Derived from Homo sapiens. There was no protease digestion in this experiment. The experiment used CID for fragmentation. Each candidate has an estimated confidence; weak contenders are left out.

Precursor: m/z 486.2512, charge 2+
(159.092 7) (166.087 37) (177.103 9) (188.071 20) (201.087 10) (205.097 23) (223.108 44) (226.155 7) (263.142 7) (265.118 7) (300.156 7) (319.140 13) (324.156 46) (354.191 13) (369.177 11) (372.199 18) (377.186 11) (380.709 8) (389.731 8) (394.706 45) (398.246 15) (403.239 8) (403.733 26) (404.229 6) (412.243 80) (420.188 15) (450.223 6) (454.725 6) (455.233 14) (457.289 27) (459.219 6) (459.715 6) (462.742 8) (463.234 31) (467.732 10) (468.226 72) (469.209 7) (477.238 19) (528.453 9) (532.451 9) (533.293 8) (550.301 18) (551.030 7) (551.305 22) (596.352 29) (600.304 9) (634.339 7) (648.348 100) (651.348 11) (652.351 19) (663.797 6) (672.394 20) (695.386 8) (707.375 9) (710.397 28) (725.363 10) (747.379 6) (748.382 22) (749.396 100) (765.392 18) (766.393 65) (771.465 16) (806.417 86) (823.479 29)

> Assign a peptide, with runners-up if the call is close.
SRGALYTGF (0.99)

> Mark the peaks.
166.087 [y1]; 205.097 [y2-H2O]; 223.108 [y2]; 324.156 [y3]; 354.191 [b4-H2O]; 372.199 [b4]; 394.706 [b8-H2O++]; 469.209 [y4-H2O]; 600.304 [y5]; 648.348 [b6]; 749.396 [b7]; 806.417 [b8]